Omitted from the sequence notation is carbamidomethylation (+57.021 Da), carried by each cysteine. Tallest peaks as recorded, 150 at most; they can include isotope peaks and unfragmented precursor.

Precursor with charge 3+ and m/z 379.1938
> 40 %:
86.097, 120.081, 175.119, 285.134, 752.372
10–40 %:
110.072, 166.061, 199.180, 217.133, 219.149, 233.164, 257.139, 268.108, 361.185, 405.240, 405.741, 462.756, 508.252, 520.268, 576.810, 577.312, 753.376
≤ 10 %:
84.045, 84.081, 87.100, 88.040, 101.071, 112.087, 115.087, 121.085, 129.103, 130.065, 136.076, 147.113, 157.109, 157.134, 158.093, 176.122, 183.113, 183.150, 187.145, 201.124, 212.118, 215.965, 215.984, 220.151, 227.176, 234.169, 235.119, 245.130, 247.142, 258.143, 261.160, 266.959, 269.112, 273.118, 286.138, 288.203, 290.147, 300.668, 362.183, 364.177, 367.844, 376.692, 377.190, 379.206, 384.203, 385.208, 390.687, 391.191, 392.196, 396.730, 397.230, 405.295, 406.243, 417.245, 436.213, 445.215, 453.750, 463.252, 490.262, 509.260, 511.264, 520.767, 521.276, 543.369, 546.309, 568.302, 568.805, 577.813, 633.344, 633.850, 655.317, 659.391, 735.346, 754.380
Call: VFHPFFADR
Estimated confidence: very high, 99%
Not ruled out: n/a
Elemental formula: C56H74N14O12
Mass error: -1.3 ppm
Share of listed intensity explained: 56%
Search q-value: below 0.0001
Protein match: DUF35 domain-containing protein (FRAAL0408, Q0RTL5)
Position in protein: 61-69
Protein's organism: Frankia alni
Measured neutral mass: 1134.560 Da
Interpreted peaks: imm(D) = 88.04, imm(H) = 110.07, imm(R-NH3) = 112.09, imm(F) = 120.08, imm(F) 13C = 121.09, y1-H2O = 157.11, y1-NH3 = 158.09, y1 = 175.12, y1 13C = 176.12, internal-PF-CO = 217.13, a2 = 219.15, a2 13C = 220.15, internal-HP = 235.12, internal-PF = 245.13, b2 = 247.14, internal-FH-CO = 257.14, internal-FH-CO 13C = 258.14, y2-NH3 = 273.12, internal-FH = 285.13, internal-FH 13C = 286.14, y2 = 290.15, y3 = 361.19, y6^2+ = 376.69, y6^2+ 13C = 377.19, b3 = 384.20, b3 13C = 385.21, internal-PFF = 392.20, y7-H2O^2+ = 436.21, y7^2+ = 445.22, b4-H2O = 463.25, y4 = 508.25, y4 13C = 509.26, y5 = 655.32, y6-NH3 = 735.35, y6 = 752.37, y6 13C = 753.38, y6 13C2 = 754.38

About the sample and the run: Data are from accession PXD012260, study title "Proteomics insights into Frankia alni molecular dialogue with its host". Material from Frankia alni ACN14a was analysed. Sample details: strain: ACN14a. enzyme=trypsin. Instrument: Q Exactive.